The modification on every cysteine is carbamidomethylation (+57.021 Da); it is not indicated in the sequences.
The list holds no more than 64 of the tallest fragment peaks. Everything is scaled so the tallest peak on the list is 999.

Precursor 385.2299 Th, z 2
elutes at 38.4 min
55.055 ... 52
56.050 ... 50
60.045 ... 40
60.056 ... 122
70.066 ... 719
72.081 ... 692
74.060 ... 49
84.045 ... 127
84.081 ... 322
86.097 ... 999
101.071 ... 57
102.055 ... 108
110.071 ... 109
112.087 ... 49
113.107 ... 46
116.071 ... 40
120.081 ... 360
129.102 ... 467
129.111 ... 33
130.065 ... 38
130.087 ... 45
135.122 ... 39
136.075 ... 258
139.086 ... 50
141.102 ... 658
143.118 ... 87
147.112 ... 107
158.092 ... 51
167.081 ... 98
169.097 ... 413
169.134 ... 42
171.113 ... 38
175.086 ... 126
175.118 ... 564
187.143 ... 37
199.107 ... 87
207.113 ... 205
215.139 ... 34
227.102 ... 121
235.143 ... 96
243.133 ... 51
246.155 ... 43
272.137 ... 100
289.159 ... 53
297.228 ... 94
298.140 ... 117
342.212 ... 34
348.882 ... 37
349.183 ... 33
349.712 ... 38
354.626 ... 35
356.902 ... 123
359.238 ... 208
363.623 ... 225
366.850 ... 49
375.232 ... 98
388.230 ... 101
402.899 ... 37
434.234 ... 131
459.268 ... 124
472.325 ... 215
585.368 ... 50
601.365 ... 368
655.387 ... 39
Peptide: APEILAR
How sure: low, 50%
Also possible: APELLAR (low, 50%)
What each peak is (best match): 70.066: immonium P | 84.045: immonium E-H2O | 86.097: immonium L/I | 102.055: immonium E | 112.087: immonium R-NH3 | 129.111: immonium R | 141.102: a2 | 158.092: y1-NH3 | 169.097: b2 | 175.118: y1 | 199.107: int(PE-CO) | 215.139: int(EI-CO) | 227.102: int(PE) | 243.133: int(EI) | 246.155: y2 | 298.140: b3 | 342.212: y3-NH3 | 349.712: y6^2 | 359.238: y3 | 472.325: y4 | 601.365: y5

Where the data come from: Taxonomy: Mus musculus. Recorded for this sample: medium: heavy lysine (13C6-lysine) diet. Enzymatic digestion was performed using trypsin. Mass spectrometer: Q Exactive. Fragmentation method: HCD.